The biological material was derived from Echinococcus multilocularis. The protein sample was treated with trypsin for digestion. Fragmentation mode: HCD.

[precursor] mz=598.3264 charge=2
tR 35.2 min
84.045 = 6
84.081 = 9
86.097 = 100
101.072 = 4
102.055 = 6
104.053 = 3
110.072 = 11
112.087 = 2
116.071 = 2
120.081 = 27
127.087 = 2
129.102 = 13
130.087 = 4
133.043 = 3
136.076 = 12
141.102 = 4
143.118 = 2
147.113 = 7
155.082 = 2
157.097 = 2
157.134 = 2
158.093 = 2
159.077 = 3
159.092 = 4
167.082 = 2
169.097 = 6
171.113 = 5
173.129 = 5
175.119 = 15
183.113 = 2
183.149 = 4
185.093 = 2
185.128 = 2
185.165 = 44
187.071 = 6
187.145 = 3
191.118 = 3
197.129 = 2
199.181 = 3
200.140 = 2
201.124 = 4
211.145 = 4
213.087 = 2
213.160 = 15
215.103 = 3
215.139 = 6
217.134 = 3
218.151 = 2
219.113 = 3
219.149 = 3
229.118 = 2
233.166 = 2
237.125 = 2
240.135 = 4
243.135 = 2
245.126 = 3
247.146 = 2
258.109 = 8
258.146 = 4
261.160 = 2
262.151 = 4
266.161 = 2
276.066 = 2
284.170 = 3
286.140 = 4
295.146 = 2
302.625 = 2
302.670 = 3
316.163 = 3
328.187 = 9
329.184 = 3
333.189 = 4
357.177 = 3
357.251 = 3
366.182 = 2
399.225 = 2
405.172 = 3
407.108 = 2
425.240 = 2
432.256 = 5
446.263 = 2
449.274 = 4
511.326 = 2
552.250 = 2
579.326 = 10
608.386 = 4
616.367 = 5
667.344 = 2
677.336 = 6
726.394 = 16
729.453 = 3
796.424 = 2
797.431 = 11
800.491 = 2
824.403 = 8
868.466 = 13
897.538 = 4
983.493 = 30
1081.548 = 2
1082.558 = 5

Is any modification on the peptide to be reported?
No modification to report.

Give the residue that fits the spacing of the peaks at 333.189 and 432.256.
Observed difference: 99.067. Matching residue: valine (V). Residue mass: 99.068.

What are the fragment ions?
{"y1": 175.119, "y2": 262.151, "y3": 333.189, "y4": 432.256, "y5": 579.326, "y6": 726.394, "y7": 797.431, "y8": 868.466, "y9": 983.493, "y10": 1082.558, "b2": 213.160, "b3": 328.187, "b4": 399.225, "y1-NH3": 158.093, "y2-NH3": 245.126, "y3-NH3": 316.163, "a2": 185.165, "int VA-CO": 143.118, "int AS": 159.077, "int VA": 171.113, "int DA": 187.071, "int AF-CO": 191.118, "int VD": 215.103, "int AF": 219.113, "int FV-CO": 219.149, "int VAS-H2O": 240.135, "int FV": 247.146, "int DAA": 258.109, "int VAS": 258.146, "int VDA": 286.140, "int FF": 295.146, "int VDAA": 357.177, "int AFF": 366.182, "Imm-L/I": 86.097, "Imm-R-NH3": 112.087, "Imm-F": 120.081}

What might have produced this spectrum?
IVDAAFFVASR
Confidence: confident

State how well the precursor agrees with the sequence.
Theory gives m/z 598.3271; the error is then -1.2 ppm.

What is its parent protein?
Protein tyrosine phosphatase active site (EmuJ_001082600, A0A068YLM4), residues 325 to 335.

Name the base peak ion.
Peak m/z 86.097 -> Imm-L/I: the immonium ion of leucine or isoleucine.

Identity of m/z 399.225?
Ion: b4. m/z: 399.225. Corresponds to the first 4 residues (IVDA), charge 1+.